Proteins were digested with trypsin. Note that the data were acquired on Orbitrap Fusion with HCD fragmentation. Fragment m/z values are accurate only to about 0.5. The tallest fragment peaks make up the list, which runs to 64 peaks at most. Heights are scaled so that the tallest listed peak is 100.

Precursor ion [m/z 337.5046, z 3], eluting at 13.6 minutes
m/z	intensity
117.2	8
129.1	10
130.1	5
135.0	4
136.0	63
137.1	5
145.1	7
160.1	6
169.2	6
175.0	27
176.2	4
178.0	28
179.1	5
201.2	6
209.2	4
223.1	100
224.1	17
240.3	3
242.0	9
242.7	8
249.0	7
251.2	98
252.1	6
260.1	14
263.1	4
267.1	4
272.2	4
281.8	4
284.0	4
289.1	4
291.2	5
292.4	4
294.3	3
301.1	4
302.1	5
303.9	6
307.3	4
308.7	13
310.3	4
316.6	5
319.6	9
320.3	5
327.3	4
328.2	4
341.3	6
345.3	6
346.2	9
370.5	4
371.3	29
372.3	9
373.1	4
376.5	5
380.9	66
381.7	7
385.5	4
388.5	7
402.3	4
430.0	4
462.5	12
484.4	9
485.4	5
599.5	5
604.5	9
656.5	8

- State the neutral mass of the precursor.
  Neutral mass = 3 × (m/z − 1.00728) = 1009.492 Da.

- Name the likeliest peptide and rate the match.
  SYSGDLGRR [95%]

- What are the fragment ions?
  136.0 = immonium Y, 175.0 = y_1, 223.1 = a_2, 251.2 = b_2 or y_4 2+, 308.7 = y_5 2+ or y_8 3+, 371.3 = y_3-NH3, 372.3 = y_3-NH3 13C, 380.9 = y_7 2+, 388.5 = y_3, 462.5 = y_8 2+, 484.4 = y_4-NH3

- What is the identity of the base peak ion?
  Identity of m/z 223.1: a_2 - the first 2 residues (SY), charge 1+, minus CO.